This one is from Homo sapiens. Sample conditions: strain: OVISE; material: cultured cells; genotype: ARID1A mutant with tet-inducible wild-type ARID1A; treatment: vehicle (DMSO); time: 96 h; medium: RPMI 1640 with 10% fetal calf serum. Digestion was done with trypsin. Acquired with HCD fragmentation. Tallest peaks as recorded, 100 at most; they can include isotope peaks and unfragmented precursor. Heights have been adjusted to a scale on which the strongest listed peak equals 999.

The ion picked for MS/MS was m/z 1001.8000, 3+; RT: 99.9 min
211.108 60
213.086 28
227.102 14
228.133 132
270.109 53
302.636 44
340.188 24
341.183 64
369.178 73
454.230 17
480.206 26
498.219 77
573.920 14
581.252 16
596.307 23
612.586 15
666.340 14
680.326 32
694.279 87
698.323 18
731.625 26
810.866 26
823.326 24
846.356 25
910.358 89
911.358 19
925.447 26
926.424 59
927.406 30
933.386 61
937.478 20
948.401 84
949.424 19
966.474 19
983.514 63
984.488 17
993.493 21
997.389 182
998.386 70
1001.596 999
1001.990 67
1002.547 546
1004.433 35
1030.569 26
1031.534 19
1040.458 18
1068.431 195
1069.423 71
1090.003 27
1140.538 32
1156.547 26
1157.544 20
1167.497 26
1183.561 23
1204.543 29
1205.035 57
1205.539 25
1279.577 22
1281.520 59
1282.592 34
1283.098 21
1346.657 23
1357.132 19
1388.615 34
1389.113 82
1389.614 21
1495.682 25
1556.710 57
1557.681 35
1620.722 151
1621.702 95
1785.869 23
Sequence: LNPDGVETVNDTKPELNVASSEGGEM(+15.99)ER [90%]
Modifications: oxidation on M26; Chemical formula: C122H199N35O51S; Calculated monoisotopic mass: 3002.3775 Da; Precursor mass error: +0.2 ppm; Taxon: Homo sapiens; Precursor neutral mass: 3002.378 Da
Ions assigned:
mz,ion
211.108,b2-NH3
213.086,internal PD
227.102,internal PE
228.133,b2
270.109,internal PDG
340.188,internal PEL
369.178,internal PDGV
454.230,internal PELN
480.206,b5-NH3
498.219,internal PDGVE
596.307,b6
694.279,y6
810.866,y15^2
823.326,y7
846.356,y8-CH4SO
910.358,y8
911.358,y8 13C
925.447,b9
933.386,y9-CH4SO
997.389,y9
998.386,y9 13C
1004.433,y10-CH4SO
1068.431,y10
1167.497,y11
1204.543,y22^2
1205.035,y22^2 13C
1205.539,y22^2 13C2
1281.520,y12
1282.592,y24^2
1283.098,y24^2 13C
1388.615,y26^2
1389.113,y26^2 13C
1389.614,y26^2 13C2
1556.710,y15-CH4SO
1620.722,y15
1785.869,y17-CH4SO